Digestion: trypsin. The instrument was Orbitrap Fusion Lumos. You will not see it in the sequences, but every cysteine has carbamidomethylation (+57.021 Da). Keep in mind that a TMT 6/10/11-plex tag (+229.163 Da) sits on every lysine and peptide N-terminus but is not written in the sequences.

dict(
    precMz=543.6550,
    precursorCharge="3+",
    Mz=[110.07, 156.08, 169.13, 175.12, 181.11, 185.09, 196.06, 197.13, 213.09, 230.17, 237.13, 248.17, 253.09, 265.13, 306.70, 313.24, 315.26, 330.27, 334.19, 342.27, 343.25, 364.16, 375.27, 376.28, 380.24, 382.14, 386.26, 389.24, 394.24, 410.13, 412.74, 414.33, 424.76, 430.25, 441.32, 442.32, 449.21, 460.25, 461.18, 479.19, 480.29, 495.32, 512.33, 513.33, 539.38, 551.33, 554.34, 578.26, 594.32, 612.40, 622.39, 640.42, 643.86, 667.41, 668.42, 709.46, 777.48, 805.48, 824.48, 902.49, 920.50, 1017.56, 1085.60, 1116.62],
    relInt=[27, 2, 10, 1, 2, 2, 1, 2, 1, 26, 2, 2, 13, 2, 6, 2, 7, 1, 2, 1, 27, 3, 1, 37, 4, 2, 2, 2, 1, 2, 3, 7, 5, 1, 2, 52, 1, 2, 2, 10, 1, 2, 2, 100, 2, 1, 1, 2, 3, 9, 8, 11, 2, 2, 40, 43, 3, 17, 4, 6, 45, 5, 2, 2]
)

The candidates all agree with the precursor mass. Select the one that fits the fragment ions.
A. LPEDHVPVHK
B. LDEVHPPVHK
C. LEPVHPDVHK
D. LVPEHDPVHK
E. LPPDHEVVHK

Option D: LVPEHDPVHK. Number of matched b and y ions: 10 for A, 10 for B, 12 for C, 17 for D and 8 for E.

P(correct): 99%
Peak labels:
mz,ion
110.07,imm. H
169.13,internal VP-CO
185.09,internal DP-CO
197.13,internal VP
213.09,internal DP
230.17,intact tag
237.13,internal VH
253.09,internal HD
306.70,y3 2+
315.26,a1
334.19,internal PVH
343.25,b1
364.16,internal PEH
376.28,y1
382.14,internal EHD
394.24,b5-H2O 2+
412.74,y5 2+
414.33,a2
442.32,b2
449.21,internal HDPV
479.19,internal PEHD
495.32,y2-H2O
513.33,y2
539.38,b3
594.32,y8 2+
612.40,y3
640.42,a4
643.86,y9 2+
668.42,b4
709.46,y4
777.48,a5
805.48,b5
824.48,y5
902.49,b6-H2O
920.50,b6
1017.56,b7
1116.62,b8